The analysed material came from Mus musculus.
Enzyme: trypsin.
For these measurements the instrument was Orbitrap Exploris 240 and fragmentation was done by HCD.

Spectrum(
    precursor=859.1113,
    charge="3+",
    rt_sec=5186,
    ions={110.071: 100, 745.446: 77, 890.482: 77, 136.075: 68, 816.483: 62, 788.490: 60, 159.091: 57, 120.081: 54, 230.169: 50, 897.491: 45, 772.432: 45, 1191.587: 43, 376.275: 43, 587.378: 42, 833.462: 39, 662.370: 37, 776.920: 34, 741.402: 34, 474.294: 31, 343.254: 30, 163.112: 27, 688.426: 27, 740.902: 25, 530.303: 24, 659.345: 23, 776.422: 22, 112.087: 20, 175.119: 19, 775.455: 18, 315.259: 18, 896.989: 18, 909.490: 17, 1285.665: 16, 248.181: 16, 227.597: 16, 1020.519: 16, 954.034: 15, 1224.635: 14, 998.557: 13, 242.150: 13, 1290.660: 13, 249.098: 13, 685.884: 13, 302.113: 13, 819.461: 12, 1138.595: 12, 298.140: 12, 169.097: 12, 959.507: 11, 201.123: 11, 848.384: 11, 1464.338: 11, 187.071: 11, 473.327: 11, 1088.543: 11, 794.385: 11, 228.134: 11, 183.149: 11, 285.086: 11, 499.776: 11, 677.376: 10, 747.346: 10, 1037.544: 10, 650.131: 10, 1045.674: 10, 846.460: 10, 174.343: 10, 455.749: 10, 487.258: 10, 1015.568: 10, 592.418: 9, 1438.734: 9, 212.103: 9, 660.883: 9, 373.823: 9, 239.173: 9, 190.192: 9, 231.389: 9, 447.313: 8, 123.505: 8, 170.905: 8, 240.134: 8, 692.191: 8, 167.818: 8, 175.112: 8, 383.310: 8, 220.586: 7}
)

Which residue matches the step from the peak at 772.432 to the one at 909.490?
The gap amounts to 137.058; the matching residue is histidine (H) at residue mass 137.059.

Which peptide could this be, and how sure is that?
(tmt)-GLFDLDWDVFTQHIEGAINR
Est. probability: 0.98

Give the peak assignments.
- imm H, 110.071
- b6, 890.482
- imm W, 159.091
- imm F, 120.081
- tag ion, 230.169
- y7, 772.432
- b8, 1191.587
- b4, 662.370
- y5, 530.303
- y6, 659.345
- imm R-NH3, 112.087
- y1, 175.119
- b5, 775.455
- y8, 909.490
- y11, 1285.665
- y9-NH3, 1020.519
- internal GAI, 242.150
- b9, 1290.660
- y10, 1138.595
- y9, 1037.544

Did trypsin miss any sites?
The peptide contains none.